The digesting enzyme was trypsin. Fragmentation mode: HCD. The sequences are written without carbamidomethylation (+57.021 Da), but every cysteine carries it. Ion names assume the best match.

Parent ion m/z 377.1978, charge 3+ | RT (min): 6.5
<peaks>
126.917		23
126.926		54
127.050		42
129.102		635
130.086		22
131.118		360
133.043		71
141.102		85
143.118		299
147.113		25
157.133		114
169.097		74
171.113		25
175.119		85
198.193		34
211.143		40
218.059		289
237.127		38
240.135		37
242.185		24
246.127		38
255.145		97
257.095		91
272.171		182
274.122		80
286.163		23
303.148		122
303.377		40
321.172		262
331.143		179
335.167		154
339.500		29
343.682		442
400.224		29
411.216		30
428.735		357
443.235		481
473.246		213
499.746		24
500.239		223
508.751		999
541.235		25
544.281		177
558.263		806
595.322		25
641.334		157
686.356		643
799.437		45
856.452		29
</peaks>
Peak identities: 133.043 [imm(C(cam))]; 143.118 [int. GI-CO]; 171.113 [int. GI]; 175.119 [y1]; 218.059 [int. CG]; 242.185 [int. IK]; 246.127 [a2]; 255.145 [y2-NH3]; 272.171 [y2]; 274.122 [b2]; 303.148 [a3]; 331.143 [b3]; 339.500 [y9^3]; 343.682 [y6^2]; 400.224 [y7^2]; 428.735 [y8^2]; 443.235 [y4]; 499.746 [y9-H2O^2]; 500.239 [y9-NH3^2]; 508.751 [y9^2]; 541.235 [y5-NH3]; 558.263 [y5]; 686.356 [y6]; 799.437 [y7]
Putative peptide: LCGIKDGNPR
Assignment confidence: 0.99
Mods: only the fixed ones | Explained intensity: 67% | Cleavages seen: 8 of 9 | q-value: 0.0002 | Measured neutral mass: 1128.572 Da | Order taken from the database: G7-N8